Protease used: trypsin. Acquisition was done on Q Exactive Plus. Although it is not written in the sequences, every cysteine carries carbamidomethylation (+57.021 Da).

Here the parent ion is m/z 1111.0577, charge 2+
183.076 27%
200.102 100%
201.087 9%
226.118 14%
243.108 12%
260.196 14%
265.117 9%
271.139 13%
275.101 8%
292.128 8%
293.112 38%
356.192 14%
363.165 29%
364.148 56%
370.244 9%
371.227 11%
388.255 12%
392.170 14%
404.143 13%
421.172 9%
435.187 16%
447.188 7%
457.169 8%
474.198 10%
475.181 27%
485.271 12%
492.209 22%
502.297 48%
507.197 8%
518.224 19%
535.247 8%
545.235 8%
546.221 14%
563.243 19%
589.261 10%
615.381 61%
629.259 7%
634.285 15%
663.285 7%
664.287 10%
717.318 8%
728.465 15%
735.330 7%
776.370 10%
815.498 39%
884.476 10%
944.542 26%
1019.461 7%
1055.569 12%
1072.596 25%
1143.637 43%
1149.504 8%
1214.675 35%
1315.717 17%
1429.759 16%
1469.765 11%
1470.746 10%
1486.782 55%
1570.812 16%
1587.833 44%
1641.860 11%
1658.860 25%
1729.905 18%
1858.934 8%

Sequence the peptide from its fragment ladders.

Neutral mass 2220.101 Da (precursor m/z 1111.0577, 2+).

y-ion ladder, read starting at the C-terminus, from H2O plus a proton (19.018):
y2 260.196: +241.178 = possibly K + L/I (order not shown)
y3 388.255: +128.059 = Q
y4 502.297: +114.042 = N
y5 615.381: +113.084 = L/I
y6 728.465: +113.084 = L/I
y7 815.498: +87.033 = S
y8 944.542: +129.044 = E
y9 1072.596: +128.054 = Q
y10 1143.637: +71.041 = A
y11 1214.675: +71.038 = A
y12 1315.717: +101.042 = T
y13 1429.759: +114.042 = N
y14 1486.782: +57.023 = G
y15 1587.833: +101.051 = T
y16 1658.860: +71.027 = A
y17 1729.905: +71.045 = A
y18 1858.934: +129.029 = E
Last y -> MH+ (whole peptide): 362.17 = an open gap

b ladder from the N-terminus, baseline proton = 1.007:
b2 200.102: +199.095 = possibly A + Q (order not shown)
b3 363.165: +163.063 = Y
b4 492.209: +129.044 = E
b5 563.243: +71.034 = A
b6 634.285: +71.042 = A
b7 735.330: +101.045 = T
b(n) 1149.504: +414.174 = an open gap

These singly charged ions give only part of the sequence: {199.095}YEAATGNTAAQESLLNQ{241.178}. L is written for L/I.

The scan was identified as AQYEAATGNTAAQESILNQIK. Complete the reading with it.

Gap 199.095 -> AQ (199.096)
Gap 241.178 -> IK (241.179)
The whole peptide comes to 2220.102 Da, against 2220.101 measured.

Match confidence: very high
Peak assignments: 260.196 (y(2)), 388.255 (y(3)), 502.297 (y(4)), 615.381 (y(5)), 728.465 (y(6)), 815.498 (y(7)), 944.542 (y(8)), 1072.596 (y(9)), 1143.637 (y(10)), 1214.675 (y(11)), 1315.717 (y(12)), 1429.759 (y(13)), 1486.782 (y(14)), 1587.833 (y(15)), 1658.860 (y(16)), 1729.905 (y(17)), 1858.934 (y(18)), 200.102 (b(2)), 363.165 (b(3)), 492.209 (b(4)), 563.243 (b(5)), 634.285 (b(6)), 735.330 (b(7)), 1149.504 (b(12)), 370.244 (y(3)-H2O), 371.227 (y(3)-NH3), 485.271 (y(4)-NH3), 1055.569 (y(9)-NH3), 1469.765 (y(14)-NH3), 1570.812 (y(15)-NH3), 183.076 (b(2)-NH3), 474.198 (b(4)-H2O), 475.181 (b(4)-NH3), 545.235 (b(5)-H2O), 546.221 (b(5)-NH3), 717.318 (b(7)-H2O), 535.247 (a(5)), 201.087 (int. EA), 243.108 (int. NQ), 265.117 (int. YE-CO), 271.139 (int. AAQ), 275.101 (int. YE-H2O), 292.128 (int. QY), 293.112 (int. YE), 356.192 (int. LNQ), 364.148 (int. YEA), 421.172 (int. QYE), 435.187 (int. YEAA)
Probable second peptide in the scan: ALTCCTCGFEGADLGVDCGR, 2+, precursor 1109.95. Ions: 392.170 (y(3)), 507.197 (y(4)), 663.285 (y(6)), 776.370 (y(7)), 1019.461 (y(10))